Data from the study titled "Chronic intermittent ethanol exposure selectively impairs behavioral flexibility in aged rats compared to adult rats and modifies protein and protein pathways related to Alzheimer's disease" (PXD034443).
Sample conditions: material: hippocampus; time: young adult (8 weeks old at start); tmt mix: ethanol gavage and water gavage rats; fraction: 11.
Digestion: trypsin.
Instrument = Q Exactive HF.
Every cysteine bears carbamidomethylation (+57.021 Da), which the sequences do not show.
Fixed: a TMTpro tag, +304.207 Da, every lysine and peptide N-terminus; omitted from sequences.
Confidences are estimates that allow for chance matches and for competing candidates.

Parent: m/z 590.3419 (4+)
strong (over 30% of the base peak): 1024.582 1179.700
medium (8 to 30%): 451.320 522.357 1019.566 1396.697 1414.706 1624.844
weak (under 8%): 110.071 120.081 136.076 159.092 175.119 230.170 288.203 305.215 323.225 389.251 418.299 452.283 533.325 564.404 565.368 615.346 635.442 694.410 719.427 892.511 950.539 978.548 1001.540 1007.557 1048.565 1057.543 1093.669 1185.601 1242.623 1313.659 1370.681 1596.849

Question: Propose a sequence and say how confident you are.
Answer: IDICNHQGATPLVLAK
Conf.: confident

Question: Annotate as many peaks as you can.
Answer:
451.32 y1
522.36 y2
635.44 y3
418.30 b1
533.33 b2
1057.54 b6
1185.60 b7
1242.62 b8
1313.66 b9
1414.71 b10
1624.84 b12
1396.70 b10-H2O
1596.85 a12
110.07 imm H
305.22 whole tag

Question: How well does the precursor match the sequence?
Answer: The calculated m/z is 590.3419, so the error is -0.1 ppm.